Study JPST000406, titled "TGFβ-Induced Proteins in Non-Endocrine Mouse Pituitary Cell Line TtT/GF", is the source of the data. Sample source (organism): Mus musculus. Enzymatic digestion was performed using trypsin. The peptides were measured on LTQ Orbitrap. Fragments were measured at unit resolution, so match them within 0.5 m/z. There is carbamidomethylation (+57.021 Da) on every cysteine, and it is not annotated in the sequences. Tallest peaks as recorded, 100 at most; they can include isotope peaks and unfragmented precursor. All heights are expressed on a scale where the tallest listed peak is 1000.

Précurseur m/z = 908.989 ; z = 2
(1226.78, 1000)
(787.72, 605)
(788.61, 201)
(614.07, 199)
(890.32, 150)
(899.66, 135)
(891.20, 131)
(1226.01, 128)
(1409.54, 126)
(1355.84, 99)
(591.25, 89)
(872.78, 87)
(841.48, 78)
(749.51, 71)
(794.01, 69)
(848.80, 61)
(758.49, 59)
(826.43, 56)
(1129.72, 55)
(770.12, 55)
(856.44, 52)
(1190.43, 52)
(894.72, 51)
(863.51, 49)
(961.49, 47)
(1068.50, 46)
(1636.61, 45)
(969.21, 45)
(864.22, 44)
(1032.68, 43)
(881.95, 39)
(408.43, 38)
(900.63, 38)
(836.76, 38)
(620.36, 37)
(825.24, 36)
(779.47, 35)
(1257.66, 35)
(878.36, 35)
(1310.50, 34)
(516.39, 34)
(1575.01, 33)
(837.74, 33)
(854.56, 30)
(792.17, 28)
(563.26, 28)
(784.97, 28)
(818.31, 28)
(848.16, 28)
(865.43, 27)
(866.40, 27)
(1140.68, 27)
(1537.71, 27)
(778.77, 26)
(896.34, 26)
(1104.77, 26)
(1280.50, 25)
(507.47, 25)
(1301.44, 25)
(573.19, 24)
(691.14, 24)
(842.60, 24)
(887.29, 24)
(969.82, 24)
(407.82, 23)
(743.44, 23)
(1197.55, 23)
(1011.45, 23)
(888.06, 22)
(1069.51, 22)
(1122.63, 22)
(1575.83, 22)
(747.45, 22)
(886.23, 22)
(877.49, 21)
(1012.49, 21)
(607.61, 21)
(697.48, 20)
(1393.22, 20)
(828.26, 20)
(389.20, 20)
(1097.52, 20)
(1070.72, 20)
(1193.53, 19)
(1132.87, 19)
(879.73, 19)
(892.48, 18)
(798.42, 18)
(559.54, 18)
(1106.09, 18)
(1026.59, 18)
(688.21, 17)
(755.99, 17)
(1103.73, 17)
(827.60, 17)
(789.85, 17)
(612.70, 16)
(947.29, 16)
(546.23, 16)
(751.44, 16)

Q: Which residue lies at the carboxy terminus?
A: Arginine (R).

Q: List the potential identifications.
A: VMACEPPALVELVGAVR(+6.02)
P(correct): 99%

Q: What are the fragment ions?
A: 408.43 is y4 | 507.47 is y5 | 563.26 is a5 | 573.19 is b5-18 | 591.25 is b5 | 614.07 is y12^2 | 620.36 is y6 | 749.51 is y7 | 758.49 is y14^2 | 794.01 is y15^2 | 856.44 is b8 | 1032.68 is y10 | 1068.50 is b10 | 1069.51 is b10 M+1 | 1129.72 is y11 | 1197.55 is b11 | 1226.78 is y12 | 1355.84 is y13 | 1409.54 is b13 | 1537.71 is b15